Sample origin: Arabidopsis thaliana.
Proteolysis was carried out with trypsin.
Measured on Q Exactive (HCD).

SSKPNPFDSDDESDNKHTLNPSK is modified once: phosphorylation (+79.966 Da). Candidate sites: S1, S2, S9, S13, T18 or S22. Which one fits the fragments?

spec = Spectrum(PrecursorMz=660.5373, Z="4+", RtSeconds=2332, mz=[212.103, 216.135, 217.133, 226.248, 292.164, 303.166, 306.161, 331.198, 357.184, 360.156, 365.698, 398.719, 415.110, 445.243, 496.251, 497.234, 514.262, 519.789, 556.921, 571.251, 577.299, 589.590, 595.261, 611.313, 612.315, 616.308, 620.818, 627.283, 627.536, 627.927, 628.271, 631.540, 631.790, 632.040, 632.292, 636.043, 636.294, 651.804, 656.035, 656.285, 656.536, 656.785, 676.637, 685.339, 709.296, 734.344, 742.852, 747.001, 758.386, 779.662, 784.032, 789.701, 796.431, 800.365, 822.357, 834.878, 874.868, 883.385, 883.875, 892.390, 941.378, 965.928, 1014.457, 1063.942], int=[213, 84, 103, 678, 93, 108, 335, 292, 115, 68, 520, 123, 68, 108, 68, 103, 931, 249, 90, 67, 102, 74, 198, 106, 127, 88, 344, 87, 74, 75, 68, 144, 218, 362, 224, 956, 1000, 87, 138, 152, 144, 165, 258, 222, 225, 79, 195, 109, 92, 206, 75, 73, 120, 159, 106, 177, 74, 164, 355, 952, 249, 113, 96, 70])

Compatible with y11++ at 620.818, y12++ at 685.339 and y13++ at 742.852: S9. Not compatible: S13. b6++ at 306.161, b5+ at 514.262 and y16++ at 941.378: consistent with S9, not with S2. Ion(s) b6++ at 306.161, b5+ at 514.262 and y16++ at 941.378: match for S9, no match for S1. The modification sits at S9, so the peptide is SSKPNPFDS(+79.97)DDESDNKHTLNPSK.

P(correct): 99%
Peaks accounted for: 212.103 [PN internal], 216.135 [y2-H2O+], 303.166 [b3+], 306.161 [b6++], 331.198 [y3+], 360.156 [PFD internal], 398.719 [y7++], 445.243 [y4+], 496.251 [b5-H2O+], 497.234 [b5-NH3+], 514.262 [b5+], 519.789 [y9++], 571.251 [PNPFD internal], 577.299 [y10++], 611.313 [b6+], 620.818 [y11++], 627.927 [y16+++], 636.043 [p-H3PO4++++], 636.294 [p-H3PO4++++ M+1], 656.035 [p-H2O++++], 656.285 [p-NH3++++], 656.536 [p-NH3++++ M+1], 656.785 [p-NH3++++ M+2], 685.339 [y12++], 709.296 [y18+++], 734.344 [y13-NH3++], 742.852 [y13++], 758.386 [b7+], 779.662 [y20+++], 796.431 [y7+], 800.365 [y14++], 822.357 [y21+++], 834.878 [y15-H3PO4++], 874.868 [y15-H2O++], 892.390 [y16-H3PO4++], 941.378 [y16++], 965.928 [y17-H3PO4++], 1014.457 [y18-H3PO4++]